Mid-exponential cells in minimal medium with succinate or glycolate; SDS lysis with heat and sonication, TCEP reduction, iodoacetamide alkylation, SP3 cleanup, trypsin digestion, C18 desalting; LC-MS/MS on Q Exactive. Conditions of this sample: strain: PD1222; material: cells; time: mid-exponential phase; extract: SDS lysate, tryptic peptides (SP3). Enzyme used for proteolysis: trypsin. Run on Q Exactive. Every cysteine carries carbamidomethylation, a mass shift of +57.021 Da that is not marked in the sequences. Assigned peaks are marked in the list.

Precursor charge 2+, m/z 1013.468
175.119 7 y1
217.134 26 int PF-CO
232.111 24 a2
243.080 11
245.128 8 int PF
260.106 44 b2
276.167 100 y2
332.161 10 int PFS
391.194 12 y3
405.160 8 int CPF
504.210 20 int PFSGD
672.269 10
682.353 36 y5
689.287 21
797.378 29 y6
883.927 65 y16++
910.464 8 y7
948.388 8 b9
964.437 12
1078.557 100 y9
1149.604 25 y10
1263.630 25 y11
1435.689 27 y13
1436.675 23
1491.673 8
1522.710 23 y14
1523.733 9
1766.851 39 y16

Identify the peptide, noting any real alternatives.
1. VCPFSGDNAPAIDYKDTR (confident, 99%)

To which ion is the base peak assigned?
Peak m/z 276.167 -> y2: the last 2 residues (TR), charge 1+.

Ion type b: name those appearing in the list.
b2 and b9.